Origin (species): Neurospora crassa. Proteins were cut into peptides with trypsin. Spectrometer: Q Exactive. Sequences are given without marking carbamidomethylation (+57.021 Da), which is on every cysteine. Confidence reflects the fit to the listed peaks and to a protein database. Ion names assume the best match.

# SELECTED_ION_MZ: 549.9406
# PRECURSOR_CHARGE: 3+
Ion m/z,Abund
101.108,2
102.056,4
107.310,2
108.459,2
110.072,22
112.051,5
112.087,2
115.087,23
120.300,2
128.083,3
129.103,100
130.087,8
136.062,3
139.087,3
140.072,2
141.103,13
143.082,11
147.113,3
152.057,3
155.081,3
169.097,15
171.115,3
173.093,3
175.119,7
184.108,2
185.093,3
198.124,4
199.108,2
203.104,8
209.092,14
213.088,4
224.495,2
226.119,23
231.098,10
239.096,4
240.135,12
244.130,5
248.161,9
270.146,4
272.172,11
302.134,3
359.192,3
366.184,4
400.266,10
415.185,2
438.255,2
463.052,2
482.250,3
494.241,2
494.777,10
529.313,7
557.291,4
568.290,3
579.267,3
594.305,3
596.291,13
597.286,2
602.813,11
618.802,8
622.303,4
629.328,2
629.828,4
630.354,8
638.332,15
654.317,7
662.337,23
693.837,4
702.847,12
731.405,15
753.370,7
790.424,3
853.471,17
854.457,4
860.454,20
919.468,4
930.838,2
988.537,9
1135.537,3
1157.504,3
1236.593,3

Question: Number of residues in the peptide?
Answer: The peptide is 15 residues long.

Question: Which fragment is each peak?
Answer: y1 +R (175.119); y2 +P (272.172); y3 +K (400.266); y4 +E (529.313); y5 +T (630.354); y6 +T (731.405); y7 +E (860.454); y8 +K (988.537); y8++ (494.777); y10++ +SE (602.813); y11++ +A (638.332); y12++ +E (702.847); y13++ +T (753.370); b2 +AA (143.082); b3 +T (244.130); y10-NH3++ (594.305); y11-H2O++ (629.328); y11-NH3++ (629.828); y12-H2O++ (693.837); b3-H2O (226.119); a2 (115.087); int. ATE (302.134); int. KET (359.192); immonium K (101.108); immonium E (102.056); immonium R-NH3 (112.087)

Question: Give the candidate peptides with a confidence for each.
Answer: AATEASEKETTEKPR
Est. probability: 0.90